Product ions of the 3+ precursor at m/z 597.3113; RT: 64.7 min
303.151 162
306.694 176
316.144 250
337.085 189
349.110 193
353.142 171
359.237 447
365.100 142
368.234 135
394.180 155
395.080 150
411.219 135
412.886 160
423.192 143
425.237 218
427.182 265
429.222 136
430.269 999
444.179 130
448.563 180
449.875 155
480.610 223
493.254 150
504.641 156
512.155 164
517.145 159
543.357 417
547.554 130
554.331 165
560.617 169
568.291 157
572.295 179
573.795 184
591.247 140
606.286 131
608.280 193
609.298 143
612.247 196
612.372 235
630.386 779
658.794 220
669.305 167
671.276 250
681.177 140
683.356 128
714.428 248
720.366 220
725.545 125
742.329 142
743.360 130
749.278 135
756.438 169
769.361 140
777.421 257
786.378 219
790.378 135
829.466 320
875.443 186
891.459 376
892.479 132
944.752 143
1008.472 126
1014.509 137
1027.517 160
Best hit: LVSEVEELNM[Oxidation]SLAALR [90%]
Mods: oxidation on M10
Chemical formula: C76H132N20O27S
Calculated monoisotopic mass: 1788.9292 Da
Matched intensity: 34%
Bonds covered: 8 of 15
Precursor neutral mass: 1788.912 Da
Residues the ladder does not order: L1-E4, V5-E7, A14-R16
Fragment matches:
303.151 162 unassigned
306.694 176 y6-18(2+)
316.144 250 VSE internal
337.085 189 unassigned
349.110 193 unassigned
353.142 171 unassigned
359.237 447 y3
365.100 142 unassigned
368.234 135 unassigned
394.180 155 unassigned
395.080 150 unassigned
411.219 135 b4-18
412.886 160 unassigned
423.192 143 unassigned
425.237 218 unassigned
427.182 265 unassigned
429.222 136 b4
430.269 999 y4
444.179 130 unassigned
448.563 180 unassigned
449.875 155 unassigned
480.610 223 unassigned
493.254 150 unassigned
504.641 156 unassigned
512.155 164 unassigned
517.145 159 unassigned
543.357 417 y5
547.554 130 unassigned
554.331 165 unassigned
560.617 169 unassigned
568.291 157 unassigned
572.295 179 unassigned
573.795 184 unassigned
591.247 140 unassigned
606.286 131 unassigned
608.280 193 unassigned
609.298 143 unassigned
612.247 196 unassigned
612.372 235 y6-18
630.386 779 y6
658.794 220 unassigned
669.305 167 unassigned
671.276 250 unassigned
681.177 140 unassigned
683.356 128 unassigned
714.428 248 unassigned
720.366 220 unassigned
725.545 125 unassigned
742.329 142 unassigned
743.360 130 unassigned
749.278 135 unassigned
756.438 169 unassigned
769.361 140 unassigned
777.421 257 y7
786.378 219 b7
790.378 135 unassigned
829.466 320 unassigned
875.443 186 unassigned
891.459 376 y8
892.479 132 unassigned
944.752 143 unassigned
1008.472 126 unassigned
1014.509 137 unassigned
1027.517 160 unassigned

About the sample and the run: Experimental condition: organism: Macaca fascicularis; material: sperm. enzyme=trypsin. Note that the instrument was timsTOF Pro.